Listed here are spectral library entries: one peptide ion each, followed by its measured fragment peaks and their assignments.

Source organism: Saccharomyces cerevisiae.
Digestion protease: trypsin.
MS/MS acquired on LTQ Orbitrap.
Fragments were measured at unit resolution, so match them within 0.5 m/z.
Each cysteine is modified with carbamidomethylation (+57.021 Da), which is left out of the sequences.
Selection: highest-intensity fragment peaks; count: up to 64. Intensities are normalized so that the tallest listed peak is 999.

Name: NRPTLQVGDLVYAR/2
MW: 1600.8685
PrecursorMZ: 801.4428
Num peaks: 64
271.29 47 b2
354.18 39
392.09 37
409.38 24 y3
445.03 38
449.28 35
597.59 27
621.47 632 y5
622.46 194 y5 M+1
623.55 24
629.49 43
666.76 39
710.54 33 b6
711.48 32
719.51 27 y6-NH3
729.24 32
736.48 31 y6
744.37 28
747.44 26
757.58 27
758.40 60
765.42 43
766.74 41
767.61 25
769.45 36
770.76 58
771.61 65
774.27 25
775.30 39 y7-H2O
776.40 27
777.71 27
778.54 41
779.33 108
780.14 113
781.22 51
783.25 180
784.35 350
785.40 91
786.27 131
787.28 58
788.27 89
789.66 95
790.60 72
791.54 51
793.13 999
794.09 117
833.01 31
892.65 48 y8
896.42 32
964.54 57 b9-NH3
965.60 56
981.57 624 b9
982.58 271 b9 M+1
983.65 44
1003.59 32 y9-NH3
1020.64 28 y9
1094.66 38 b10
1193.73 64 b11
1194.69 25 b11 M+1
1331.70 260 y12
1332.73 161 y12 M+1
1333.86 51
1427.70 62 b13
1428.77 44 b13 M+1
Posterior probability: 99%